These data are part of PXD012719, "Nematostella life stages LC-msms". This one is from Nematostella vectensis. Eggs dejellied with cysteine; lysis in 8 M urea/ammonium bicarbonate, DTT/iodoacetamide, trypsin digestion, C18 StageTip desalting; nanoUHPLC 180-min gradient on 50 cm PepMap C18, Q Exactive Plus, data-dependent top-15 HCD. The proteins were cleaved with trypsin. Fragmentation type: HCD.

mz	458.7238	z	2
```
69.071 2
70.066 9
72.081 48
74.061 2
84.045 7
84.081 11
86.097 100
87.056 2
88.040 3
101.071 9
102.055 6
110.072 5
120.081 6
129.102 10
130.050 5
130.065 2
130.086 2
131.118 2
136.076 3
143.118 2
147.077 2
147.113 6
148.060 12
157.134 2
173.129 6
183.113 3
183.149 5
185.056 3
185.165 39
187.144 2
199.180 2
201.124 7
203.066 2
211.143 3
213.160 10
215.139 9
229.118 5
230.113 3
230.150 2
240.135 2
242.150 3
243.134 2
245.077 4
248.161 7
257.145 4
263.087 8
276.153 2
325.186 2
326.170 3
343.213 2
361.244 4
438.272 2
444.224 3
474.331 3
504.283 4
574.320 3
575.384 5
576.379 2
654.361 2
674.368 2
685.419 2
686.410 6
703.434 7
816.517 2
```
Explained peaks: {"70.066": "immonium P", "84.045": "immonium E-H2O", "84.081": "immonium K-NH3", "86.097": "immonium L/I", "88.040": "immonium D", "102.055": "immonium E", "130.050": "y1-H2O+", "148.060": "y1+", "230.150": "a2+", "240.135": "b2-H2O+", "245.077": "y2-H2O+", "263.087": "y2+", "326.170": "internal PID", "444.224": "b3+", "654.361": "b5+"}
Peptide candidates:
#1 KEWPIDE (0.80)
Measured neutral mass: 915.433 Da